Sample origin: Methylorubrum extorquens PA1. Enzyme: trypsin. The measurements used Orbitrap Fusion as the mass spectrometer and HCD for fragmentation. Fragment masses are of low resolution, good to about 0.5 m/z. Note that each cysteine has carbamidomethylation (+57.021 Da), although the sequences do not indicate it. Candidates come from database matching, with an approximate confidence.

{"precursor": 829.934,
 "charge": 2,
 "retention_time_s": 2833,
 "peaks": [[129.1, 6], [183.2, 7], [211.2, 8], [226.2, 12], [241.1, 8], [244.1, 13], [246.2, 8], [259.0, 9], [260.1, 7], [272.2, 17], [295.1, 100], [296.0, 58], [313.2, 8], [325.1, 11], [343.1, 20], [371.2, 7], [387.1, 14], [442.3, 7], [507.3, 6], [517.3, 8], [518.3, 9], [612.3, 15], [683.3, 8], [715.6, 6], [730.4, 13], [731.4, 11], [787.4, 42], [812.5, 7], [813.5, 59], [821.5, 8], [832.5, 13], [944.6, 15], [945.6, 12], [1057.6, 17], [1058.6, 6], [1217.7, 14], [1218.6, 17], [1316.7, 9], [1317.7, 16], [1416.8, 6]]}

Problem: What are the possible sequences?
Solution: DKVVCLLTGSQGEPR
How sure: 99%

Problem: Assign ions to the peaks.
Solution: 813.5 = y8-H2O, 343.1 = b3, 272.2 = y2, 1057.6 = y10, 944.6 = y9, 1217.7 = y11, 730.4 = y7, 244.1 = b2, 226.2 = b2-H2O, 325.1 = b3-H2O, 1316.7 = y12, 442.3 = b4, 715.6 = b6, 1058.6 = y10 M+1